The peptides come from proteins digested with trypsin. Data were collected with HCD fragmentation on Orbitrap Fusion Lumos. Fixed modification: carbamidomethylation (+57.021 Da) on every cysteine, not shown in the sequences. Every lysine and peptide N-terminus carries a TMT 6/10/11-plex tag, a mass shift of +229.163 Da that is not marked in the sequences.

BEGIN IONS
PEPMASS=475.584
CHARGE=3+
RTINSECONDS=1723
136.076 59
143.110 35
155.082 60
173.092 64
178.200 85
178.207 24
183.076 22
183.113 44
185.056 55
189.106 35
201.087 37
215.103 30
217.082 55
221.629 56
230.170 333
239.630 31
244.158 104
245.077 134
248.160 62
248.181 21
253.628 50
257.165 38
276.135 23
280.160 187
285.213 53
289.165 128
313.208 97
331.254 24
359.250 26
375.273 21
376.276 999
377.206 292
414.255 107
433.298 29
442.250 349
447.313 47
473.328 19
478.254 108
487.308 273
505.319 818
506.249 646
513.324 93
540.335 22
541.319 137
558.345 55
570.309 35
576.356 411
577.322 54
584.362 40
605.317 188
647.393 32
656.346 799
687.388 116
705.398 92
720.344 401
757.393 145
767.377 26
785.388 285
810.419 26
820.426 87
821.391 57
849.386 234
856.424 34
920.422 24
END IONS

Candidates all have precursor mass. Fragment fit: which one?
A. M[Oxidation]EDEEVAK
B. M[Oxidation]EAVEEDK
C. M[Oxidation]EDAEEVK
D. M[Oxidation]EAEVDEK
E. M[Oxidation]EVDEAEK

It is E, M[Oxidation]EVDEAEK. Matches (b and y ions) = 4 for A, 3 for B, 3 for C, 5 for D and 11 for E.

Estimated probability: 0.99
Assignments:
173.092,internal-EA-28
183.076,internal-EA-18
201.087,internal-EA
215.103,internal-VD
217.082,internal-DE-28
230.170,tag ion
244.158,y2-18^2
245.077,internal-DE
359.250,y1-17
376.276,y1
377.206,b1
442.250,b2-64
478.254,a2
487.308,y2-18
505.319,y2
506.249,b2
541.319,b3-64
558.345,y3-18
576.356,y3
577.322,a3
605.317,b3
656.346,b4-64
687.388,y4-18
705.398,y4
720.344,b4
785.388,b5-64
820.426,y5
821.391,a5
849.386,b5
856.424,b6-64
920.422,b6